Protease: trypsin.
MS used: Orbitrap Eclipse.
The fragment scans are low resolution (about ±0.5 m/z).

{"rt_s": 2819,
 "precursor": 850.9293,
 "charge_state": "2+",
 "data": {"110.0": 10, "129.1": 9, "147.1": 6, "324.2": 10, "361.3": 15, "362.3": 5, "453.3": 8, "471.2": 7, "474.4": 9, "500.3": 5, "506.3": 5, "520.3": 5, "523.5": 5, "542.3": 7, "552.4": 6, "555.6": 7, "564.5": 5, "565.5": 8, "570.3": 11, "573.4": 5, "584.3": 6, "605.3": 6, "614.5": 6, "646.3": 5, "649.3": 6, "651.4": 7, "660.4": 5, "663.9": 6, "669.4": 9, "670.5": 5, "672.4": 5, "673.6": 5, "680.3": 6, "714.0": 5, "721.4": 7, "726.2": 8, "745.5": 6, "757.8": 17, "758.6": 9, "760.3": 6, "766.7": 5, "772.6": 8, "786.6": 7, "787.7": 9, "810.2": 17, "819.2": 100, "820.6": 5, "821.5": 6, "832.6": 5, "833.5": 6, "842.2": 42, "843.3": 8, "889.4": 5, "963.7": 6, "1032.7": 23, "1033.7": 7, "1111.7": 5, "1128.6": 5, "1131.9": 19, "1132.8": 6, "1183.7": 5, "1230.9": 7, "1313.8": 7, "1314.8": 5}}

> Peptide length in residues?
It has 16 residues.

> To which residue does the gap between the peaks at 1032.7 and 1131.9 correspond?
The distance between the peaks is 99.2, which fits the residue mass of valine (V), 99.1.

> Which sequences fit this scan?
EGHM[+15.9949]VVGDESAVITLK, probability 0.99

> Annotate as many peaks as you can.
110.0 is H immonium, 129.1 is y1-18, 147.1 is y1, 324.2 is b3, 361.3 is y3, 362.3 is y3 iso1, 453.3 is b4-18, 471.2 is b4, 474.4 is y4, 542.3 is a5, 552.4 is b5-18, 555.6 is y5-18, 570.3 is b5, 573.4 is y5, 651.4 is b6-18, 669.4 is b6, 670.5 is b6 iso1, 757.8 is y14^2, 786.6 is y15^2, 842.2 is precursor-18^2, 1032.7 is y10, 1033.7 is y10 iso1, 1128.6 is b11, 1131.9 is y11, 1132.8 is y11 iso1, 1230.9 is y12

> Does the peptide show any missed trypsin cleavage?
No, none.

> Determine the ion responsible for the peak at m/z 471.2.
Ion: b4. m/z: 471.2. Corresponds to the first 4 residues (EGHM), charge 1+.